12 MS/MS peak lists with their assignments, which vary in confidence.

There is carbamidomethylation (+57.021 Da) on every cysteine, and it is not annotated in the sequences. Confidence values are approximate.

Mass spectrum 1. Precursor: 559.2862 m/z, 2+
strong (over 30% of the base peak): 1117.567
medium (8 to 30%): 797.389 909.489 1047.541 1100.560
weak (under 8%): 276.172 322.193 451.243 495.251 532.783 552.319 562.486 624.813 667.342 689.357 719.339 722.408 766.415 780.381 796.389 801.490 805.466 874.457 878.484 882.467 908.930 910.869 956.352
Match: AHLEDK[hydroxyisobutyryl]YR (weak, 40%)
Precursor neutral mass: 1116.558 Da
Labelled peaks: {"322.193": "b3", "552.319": "y3", "667.342": "y4", "780.381": "b6", "796.389": "y5", "909.489": "y6", "1117.567": "prec"}

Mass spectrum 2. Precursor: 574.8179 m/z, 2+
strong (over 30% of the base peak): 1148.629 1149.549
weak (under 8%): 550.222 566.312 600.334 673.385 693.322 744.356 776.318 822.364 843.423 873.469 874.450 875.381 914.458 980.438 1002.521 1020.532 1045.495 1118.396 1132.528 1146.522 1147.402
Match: KFAESQPKK[hydroxyisobutyryl] (very weak, 20%) / KFAESQPK[hydroxyisobutyryl]K (very weak, 15%)
These differ only in where the modification sits.
Precursor neutral mass: 1147.621 Da
Labelled peaks, assuming the first: {"566.312": "prec-NH3++", "673.385": "y5", "873.469": "y7", "1002.521": "y8-H2O", "1020.532": "y8", "1148.629": "prec"}

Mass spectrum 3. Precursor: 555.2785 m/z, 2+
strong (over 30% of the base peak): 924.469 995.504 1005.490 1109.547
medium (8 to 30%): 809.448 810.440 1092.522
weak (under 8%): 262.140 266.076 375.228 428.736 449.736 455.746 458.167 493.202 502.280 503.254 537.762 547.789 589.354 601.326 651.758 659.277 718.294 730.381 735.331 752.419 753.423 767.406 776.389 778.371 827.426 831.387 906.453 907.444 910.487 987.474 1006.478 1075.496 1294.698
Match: NADGYK[hydroxyisobutyryl]LDK (strong, 90%)
Formula: C48H76N12O18 | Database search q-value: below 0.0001 | Taxon: Mus musculus | Precursor neutral mass: 1108.542 Da
Labelled peaks: {"262.140": "y2", "375.228": "y3", "589.354": "y4", "735.331": "b6", "752.419": "y5", "809.448": "y6", "831.387": "b7-NH3", "906.453": "y7-H2O", "907.444": "y7-NH3", "924.469": "y7", "995.504": "y8", "1109.547": "prec"}

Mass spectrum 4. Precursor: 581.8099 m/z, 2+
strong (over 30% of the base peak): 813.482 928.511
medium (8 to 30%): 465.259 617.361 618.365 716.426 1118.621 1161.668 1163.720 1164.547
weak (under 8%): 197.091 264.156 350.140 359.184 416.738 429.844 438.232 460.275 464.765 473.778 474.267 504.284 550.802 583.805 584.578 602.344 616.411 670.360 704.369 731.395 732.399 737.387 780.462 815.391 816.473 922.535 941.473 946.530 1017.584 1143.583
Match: SFDPVLDK[hydroxyisobutyryl]R (strong, 90%)
Formula: C52H83N13O17 | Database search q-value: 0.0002 | Taxon: Mus musculus | Precursor neutral mass: 1161.605 Da
Labelled peaks: {"350.140": "b3", "464.765": "y7++", "504.284": "y3", "617.361": "y4", "716.426": "y5", "813.482": "y6", "928.511": "y7"}

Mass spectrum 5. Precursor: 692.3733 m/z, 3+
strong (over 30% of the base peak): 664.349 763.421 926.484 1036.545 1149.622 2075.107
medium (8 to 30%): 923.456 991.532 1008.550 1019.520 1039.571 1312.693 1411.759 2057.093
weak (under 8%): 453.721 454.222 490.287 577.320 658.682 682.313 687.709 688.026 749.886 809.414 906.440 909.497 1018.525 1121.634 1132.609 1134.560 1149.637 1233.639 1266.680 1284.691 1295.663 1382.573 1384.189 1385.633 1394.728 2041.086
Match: QIK[hydroxyisobutyryl]HSENILYVSSETIK (strong, 90%)
Formula: C92H151N23O31 | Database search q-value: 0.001 | Taxon: Mus musculus | Precursor neutral mass: 2074.098 Da
Labelled peaks: {"453.721": "b7-NH3++", "490.287": "y4", "577.320": "y5", "664.349": "y6", "763.421": "y7", "809.414": "b6", "906.440": "b7-NH3", "923.456": "b7", "926.484": "y8", "1008.550": "a8", "1018.525": "b8-H2O", "1019.520": "b8-NH3", "1036.545": "b8", "1039.571": "y9", "1121.634": "a9", "1132.609": "b9-NH3", "1149.622": "b9", "1266.680": "y11", "1284.691": "a10", "1295.663": "b10-NH3", "1312.693": "b10", "1394.728": "b11-NH3", "1411.759": "b11", "2075.107": "prec"}

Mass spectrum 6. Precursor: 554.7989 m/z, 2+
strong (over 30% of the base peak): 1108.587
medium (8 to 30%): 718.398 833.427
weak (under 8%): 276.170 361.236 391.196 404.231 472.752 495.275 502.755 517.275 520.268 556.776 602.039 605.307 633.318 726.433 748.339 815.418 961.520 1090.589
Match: FKDLEDK[hydroxyisobutyryl]K (strong, 90%)
Formula: C50H81N11O17 | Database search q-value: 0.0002 | Taxon: Mus musculus | Precursor neutral mass: 1107.583 Da
Labelled peaks: {"276.170": "b2", "391.196": "b3", "472.752": "y7-NH3++", "605.307": "y4", "633.318": "b5", "718.398": "y5", "748.339": "b6", "815.418": "y6-H2O", "833.427": "y6", "961.520": "y7", "1108.587": "prec"}

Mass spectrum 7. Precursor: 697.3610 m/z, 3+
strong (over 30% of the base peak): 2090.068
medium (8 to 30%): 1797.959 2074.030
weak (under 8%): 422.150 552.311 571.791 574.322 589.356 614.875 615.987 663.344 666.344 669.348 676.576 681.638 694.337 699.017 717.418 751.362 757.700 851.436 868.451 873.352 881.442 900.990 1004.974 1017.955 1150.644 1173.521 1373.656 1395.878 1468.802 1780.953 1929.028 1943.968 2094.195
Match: YEELSHLAESK[hydroxyisobutyryl]QISLEK (moderate, 75%)
Precursor neutral mass: 2089.061 Da
Labelled peaks: {"422.150": "b3", "574.322": "y9++", "589.356": "y5", "717.418": "y6", "751.362": "b12++", "851.436": "b14++", "1373.656": "b11", "1468.802": "y12", "1780.953": "y15-NH3", "1797.959": "y15", "1943.968": "b16", "2090.068": "prec"}

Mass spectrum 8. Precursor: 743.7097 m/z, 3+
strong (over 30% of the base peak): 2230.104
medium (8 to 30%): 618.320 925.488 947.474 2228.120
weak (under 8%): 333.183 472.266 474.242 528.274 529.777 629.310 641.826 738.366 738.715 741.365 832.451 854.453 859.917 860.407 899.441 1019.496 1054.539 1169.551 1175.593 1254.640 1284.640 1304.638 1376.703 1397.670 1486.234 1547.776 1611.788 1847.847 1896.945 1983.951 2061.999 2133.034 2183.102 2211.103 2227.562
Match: ARPFPDGLAEDIDK[hydroxyisobutyryl]GEVSAR (strong, 90%)
Formula: C96H153N27O34 | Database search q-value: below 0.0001 | Taxon: Mus musculus | Precursor neutral mass: 2228.107 Da
Labelled peaks: {"333.183": "y3", "472.266": "b4", "474.242": "y8++", "618.320": "y6", "641.826": "b12++", "741.365": "b7", "832.451": "y7", "854.453": "b8", "899.441": "b16++", "925.488": "b9", "947.474": "y8", "1019.496": "b19-NH3++", "1054.539": "b10", "1169.551": "b11", "1175.593": "y10", "1304.638": "y11", "1397.670": "b13", "1611.788": "b14", "1896.945": "b17", "1983.951": "b18"}

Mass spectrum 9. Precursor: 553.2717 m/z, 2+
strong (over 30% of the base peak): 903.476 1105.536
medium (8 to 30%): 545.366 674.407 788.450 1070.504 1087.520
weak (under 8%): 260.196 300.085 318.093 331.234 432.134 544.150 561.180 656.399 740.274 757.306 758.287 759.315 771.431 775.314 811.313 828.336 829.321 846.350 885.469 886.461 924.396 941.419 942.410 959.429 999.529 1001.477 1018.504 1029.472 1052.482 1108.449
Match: SDDNEK[hydroxyisobutyryl]ALK (strong, 90%)
Formula: C45H76N12O20 | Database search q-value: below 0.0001 | Taxon: Mus musculus | Precursor neutral mass: 1104.529 Da
Labelled peaks: {"260.196": "y2", "300.085": "b3-H2O", "318.093": "b3", "331.234": "y3", "432.134": "b4", "544.150": "b5-NH3", "545.366": "y4", "561.180": "b5", "656.399": "y5-H2O", "674.407": "y5", "757.306": "b6-H2O", "758.287": "b6-NH3", "771.431": "y6-NH3", "775.314": "b6", "788.450": "y6", "828.336": "b7-H2O", "829.321": "b7-NH3", "846.350": "b7", "885.469": "y7-H2O", "886.461": "y7-NH3", "903.476": "y7", "941.419": "b8-H2O", "942.410": "b8-NH3", "959.429": "b8", "1001.477": "y8-NH3", "1018.504": "y8", "1105.536": "prec"}

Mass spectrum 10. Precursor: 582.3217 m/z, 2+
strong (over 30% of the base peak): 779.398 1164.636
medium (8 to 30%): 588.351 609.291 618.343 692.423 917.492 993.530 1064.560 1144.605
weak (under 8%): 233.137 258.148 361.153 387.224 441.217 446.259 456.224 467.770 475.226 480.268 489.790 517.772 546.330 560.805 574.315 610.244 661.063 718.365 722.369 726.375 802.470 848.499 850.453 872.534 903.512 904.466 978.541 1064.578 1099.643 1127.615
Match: VFDAIEQK[hydroxyisobutyryl]K (very weak, 30%) / VFDAIEQKK[hydroxyisobutyryl] (very weak, 5%)
These differ only in where the modification sits.
Precursor neutral mass: 1162.629 Da
Labelled peaks, assuming the first: {"618.343": "y4", "802.470": "y6", "917.492": "y7", "1064.560": "y8"}

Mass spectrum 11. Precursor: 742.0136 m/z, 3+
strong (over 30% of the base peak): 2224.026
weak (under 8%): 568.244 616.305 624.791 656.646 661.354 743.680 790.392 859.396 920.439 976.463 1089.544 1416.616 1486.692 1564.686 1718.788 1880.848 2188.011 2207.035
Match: EK[hydroxyisobutyryl]YPCHSFIGEESVAAGEK (very weak, 35%)
Precursor neutral mass: 2223.019 Da
Labelled peaks: {"568.244": "b8++", "624.791": "b9++", "661.354": "y7", "790.392": "y8", "859.396": "y16++", "976.463": "y10", "1089.544": "y11", "1416.616": "b11-H2O", "1880.848": "y17", "2224.026": "prec"}

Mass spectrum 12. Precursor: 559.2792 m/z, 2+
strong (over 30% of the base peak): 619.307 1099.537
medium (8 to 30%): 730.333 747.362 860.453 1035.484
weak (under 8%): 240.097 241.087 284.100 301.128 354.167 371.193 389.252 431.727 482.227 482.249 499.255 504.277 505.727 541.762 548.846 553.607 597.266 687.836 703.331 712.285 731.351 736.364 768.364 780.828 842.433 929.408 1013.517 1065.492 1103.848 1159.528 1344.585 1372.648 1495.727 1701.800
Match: QELQDDK[hydroxyisobutyryl]R (strong, 90%)
Formula: C45H76N14O19 | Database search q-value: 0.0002 | Taxon: Mus musculus | Precursor neutral mass: 1116.544 Da
Labelled peaks: {"240.097": "b2-H2O", "354.167": "b3-NH3", "371.193": "b3", "389.252": "y2", "482.227": "b4-NH3", "499.255": "b4", "504.277": "y3", "619.307": "y4", "712.285": "b6-NH3", "730.333": "y5-NH3", "747.362": "y5", "842.433": "y6-H2O", "860.453": "y6"}

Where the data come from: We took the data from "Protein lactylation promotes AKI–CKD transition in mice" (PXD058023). Taxon: Mus musculus. Protease: trypsin. MS/MS acquired on timsTOF Pro. The software merged each recognised isotope cluster into one peak at charge 1.